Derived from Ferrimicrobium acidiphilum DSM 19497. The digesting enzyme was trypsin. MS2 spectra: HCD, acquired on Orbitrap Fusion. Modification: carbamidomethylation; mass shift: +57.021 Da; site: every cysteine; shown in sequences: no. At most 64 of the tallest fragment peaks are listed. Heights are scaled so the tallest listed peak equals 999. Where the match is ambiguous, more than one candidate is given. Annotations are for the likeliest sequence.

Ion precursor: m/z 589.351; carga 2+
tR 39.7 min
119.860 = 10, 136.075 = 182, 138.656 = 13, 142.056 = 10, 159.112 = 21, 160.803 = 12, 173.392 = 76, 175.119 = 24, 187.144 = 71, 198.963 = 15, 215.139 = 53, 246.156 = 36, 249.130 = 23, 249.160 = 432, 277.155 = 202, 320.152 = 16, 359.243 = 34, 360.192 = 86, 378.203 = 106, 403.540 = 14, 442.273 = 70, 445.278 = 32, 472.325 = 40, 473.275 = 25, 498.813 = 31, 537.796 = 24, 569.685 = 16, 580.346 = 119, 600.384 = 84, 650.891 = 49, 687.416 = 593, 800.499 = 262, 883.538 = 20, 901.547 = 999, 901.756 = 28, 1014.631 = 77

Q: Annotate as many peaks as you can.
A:
175.12,y1 +R
246.16,y2 +A
359.24,y3 +I
472.33,y4 +L
600.38,y5 +Q
687.42,y6 +S
800.50,y7 +I
901.55,y8 +T
1014.63,y9 +L
277.16,b2 +YL
378.20,b3 +T
883.54,y8-H2O
442.27,y8-H2O^2+
498.81,y9-H2O^2+
360.19,b3-H2O
473.28,b4-H2O
249.16,a2
580.35,prec-H2O^2+
187.14,internal-LT-CO
215.14,internal-LT
136.08,immonium Y

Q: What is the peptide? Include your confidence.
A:
1. YLTISQLIAR: very strong

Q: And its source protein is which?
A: Leucine--tRNA ligase (leuS, A0A0D8FV22), residues 667 to 676.

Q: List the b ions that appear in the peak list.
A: b2 and b3.

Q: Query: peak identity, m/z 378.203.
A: The peak at m/z 378.203 belongs to b3, i.e. the first 3 residues (YLT), charge 1+.